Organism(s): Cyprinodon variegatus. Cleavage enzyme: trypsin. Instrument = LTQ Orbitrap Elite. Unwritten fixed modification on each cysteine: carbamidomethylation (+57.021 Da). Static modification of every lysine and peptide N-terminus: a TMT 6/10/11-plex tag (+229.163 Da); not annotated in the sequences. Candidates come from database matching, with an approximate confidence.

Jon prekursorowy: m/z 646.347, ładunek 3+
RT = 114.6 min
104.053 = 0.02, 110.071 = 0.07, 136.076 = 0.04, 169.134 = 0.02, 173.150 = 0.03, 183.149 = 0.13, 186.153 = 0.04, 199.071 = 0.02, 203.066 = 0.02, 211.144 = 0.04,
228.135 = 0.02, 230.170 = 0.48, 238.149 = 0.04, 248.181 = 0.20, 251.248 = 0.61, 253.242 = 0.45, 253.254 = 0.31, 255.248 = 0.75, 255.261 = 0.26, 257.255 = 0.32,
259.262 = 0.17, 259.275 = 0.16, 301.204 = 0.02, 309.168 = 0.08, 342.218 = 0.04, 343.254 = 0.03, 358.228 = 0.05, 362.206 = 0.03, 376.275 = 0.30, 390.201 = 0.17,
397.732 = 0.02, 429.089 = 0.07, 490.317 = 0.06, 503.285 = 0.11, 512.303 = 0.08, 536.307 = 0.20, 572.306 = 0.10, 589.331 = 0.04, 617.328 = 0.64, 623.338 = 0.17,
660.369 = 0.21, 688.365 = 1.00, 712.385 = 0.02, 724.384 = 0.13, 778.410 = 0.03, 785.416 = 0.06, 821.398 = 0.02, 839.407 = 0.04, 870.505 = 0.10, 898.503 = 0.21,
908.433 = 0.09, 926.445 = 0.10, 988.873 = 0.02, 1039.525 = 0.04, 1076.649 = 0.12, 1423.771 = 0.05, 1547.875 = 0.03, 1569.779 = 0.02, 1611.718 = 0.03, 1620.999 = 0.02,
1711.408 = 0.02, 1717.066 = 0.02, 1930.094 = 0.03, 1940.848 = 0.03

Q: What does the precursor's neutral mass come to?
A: Computed: 1936.019 Da. Method: (m/z − 1.00728) × 3.

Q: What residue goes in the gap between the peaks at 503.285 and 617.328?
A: Observed 114.043, residue mass 114.043, matched to asparagine (N).

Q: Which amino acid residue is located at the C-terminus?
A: Lysine (K).

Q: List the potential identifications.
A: CLNAPILSDTSCK [near certain]

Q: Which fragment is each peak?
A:
| m/z | ion |
|---|---|
| 230.170 | intact tag |
| 362.206 | a1+ |
| 376.275 | y1+ |
| 390.201 | b1+ |
| 503.285 | b2+ |
| 536.307 | y2+ |
| 589.331 | a3+ |
| 617.328 | b3+ |
| 623.338 | y3+ |
| 660.369 | a4+ |
| 688.365 | b4+ |
| 724.384 | y4+ |
| 785.416 | b5+ |
| 821.398 | y5-H2O+ |
| 839.407 | y5+ |
| 870.505 | a6+ |
| 898.503 | b6+ |
| 908.433 | y6-H2O+ |
| 926.445 | y6+ |
| 1039.525 | y7+ |